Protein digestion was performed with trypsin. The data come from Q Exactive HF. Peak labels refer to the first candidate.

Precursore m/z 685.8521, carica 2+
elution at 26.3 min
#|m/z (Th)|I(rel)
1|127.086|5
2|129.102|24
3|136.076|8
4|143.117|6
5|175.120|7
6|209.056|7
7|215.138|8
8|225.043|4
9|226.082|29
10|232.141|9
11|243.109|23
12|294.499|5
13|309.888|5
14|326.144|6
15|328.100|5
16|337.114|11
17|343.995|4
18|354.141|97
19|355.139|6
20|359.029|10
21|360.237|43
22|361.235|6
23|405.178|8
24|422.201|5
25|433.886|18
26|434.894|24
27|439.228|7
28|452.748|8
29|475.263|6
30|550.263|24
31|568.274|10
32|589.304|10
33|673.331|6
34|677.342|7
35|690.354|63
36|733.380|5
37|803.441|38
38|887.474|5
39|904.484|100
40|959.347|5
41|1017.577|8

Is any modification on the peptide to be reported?
Yes. What should be reported: cyclisation to pyroglutamate on the N-terminus.

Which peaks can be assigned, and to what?
175.120,y1
232.141,y2
360.237,y3
475.263,y4
589.304,y5
690.354,y6
803.441,y7
904.484,y8
452.748,y8^2
1017.577,y9
226.082,b2
354.141,b3
568.274,b5
673.331,y6-NH3
209.056,b2-NH3
337.114,b3-NH3
550.263,b5-H2O
326.144,a3
677.342,precursor-NH3^2
215.138,int(IT)
243.109,int(NQ)

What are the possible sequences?
(pyro)-QNQITITNDKGR 0.99

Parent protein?
Heat shock 70 kDa protein PPF203 (P12078), residues 98 to 109.